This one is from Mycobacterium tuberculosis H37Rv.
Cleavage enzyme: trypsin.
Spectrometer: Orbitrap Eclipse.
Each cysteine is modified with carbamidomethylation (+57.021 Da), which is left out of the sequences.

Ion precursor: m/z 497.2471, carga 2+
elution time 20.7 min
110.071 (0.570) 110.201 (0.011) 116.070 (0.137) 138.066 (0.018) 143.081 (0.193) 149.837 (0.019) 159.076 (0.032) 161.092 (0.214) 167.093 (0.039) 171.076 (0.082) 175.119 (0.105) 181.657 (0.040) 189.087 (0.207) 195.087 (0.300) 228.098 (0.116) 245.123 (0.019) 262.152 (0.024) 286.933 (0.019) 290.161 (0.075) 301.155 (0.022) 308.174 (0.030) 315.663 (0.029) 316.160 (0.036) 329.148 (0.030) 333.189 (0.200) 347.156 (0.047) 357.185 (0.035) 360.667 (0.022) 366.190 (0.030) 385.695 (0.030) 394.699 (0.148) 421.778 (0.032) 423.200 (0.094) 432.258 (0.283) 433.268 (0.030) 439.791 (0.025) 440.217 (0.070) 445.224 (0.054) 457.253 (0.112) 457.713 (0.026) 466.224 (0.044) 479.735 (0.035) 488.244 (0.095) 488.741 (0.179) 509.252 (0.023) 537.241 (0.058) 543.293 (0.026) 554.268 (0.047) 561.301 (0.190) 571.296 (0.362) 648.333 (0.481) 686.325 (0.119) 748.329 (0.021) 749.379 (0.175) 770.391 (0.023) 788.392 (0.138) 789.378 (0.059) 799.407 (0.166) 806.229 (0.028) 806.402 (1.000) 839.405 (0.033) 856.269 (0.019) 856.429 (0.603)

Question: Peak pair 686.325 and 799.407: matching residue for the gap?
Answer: Subtraction gives 113.082, which matches the residue mass of leucine or isoleucine (L/I) (113.084).

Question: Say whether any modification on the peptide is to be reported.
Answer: None.

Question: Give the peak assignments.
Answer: 175.119 (y_1) | 457.253 (y_4) | 571.296 (y_5) | 686.325 (y_6) | 799.407 (y_7) | 856.429 (y_8) | 195.087 (b_2) | 308.174 (b_3) | 423.200 (b_4) | 537.241 (b_5) | 554.268 (y_5-NH3) | 839.405 (y_8-NH3) | 290.161 (b_3-H2O) | 167.093 (a_2) | 488.244 (prec-H2O^2) | 440.217 (internal LDNP) | 110.071 (imm H)

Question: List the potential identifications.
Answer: HGLDNPNAR 0.99

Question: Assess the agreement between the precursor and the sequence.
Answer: Theoretical m/z = 497.2467, thus error = +0.9 ppm.